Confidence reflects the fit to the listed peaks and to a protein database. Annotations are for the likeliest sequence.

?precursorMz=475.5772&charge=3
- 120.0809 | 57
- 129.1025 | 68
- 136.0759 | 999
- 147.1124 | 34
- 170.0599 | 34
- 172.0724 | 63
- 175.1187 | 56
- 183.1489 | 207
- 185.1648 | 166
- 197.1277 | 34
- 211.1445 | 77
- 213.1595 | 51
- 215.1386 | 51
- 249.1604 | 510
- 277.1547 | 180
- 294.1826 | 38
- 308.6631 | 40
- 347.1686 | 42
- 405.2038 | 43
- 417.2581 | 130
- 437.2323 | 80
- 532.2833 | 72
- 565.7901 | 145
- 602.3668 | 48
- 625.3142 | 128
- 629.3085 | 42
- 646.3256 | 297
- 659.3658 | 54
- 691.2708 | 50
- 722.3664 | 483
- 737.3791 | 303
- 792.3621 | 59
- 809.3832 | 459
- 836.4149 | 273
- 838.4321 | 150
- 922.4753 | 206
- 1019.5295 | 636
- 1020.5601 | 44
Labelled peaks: 147.1124: y1 | 417.2581: y3 | 532.2833: y4 | 646.3256: y5 | 809.3832: y6 | 405.2038: y6^2+ | 922.4753: y7 | 1019.5295: y8 | 277.1547: b2 | 129.1025: y1-H2O | 629.3085: y5-NH3 | 792.3621: y6-NH3 | 565.7901: y9-H2O^2+ | 249.1604: a2 | 183.1489: int PL-CO | 211.1445: int PL | 136.0759: Imm-Y
Likeliest peptide: YLEPLYNDNRK
Confidence: almost certain, 99%
Other possibilities: none
Chemical formula: C64H97N17O20
Calculated mass: 1423.7096 Da
Mass error: +0.1 ppm
Backbone bonds with an ion: 8 of 10
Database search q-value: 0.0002
Observed mass: 1423.710 Da

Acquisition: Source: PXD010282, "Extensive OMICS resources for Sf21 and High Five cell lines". The study's record names Spodoptera frugiperda and Trichoplusia ni. The sample: strain: High Five; material: cells; extract: tryptic peptides, high pH reversed-phase prefractionated; method: MaxQuant Andromeda peak list, HCD FTMS. Enzymatic digestion was performed using trypsin. The software merged each recognised isotope cluster into one peak at charge 1.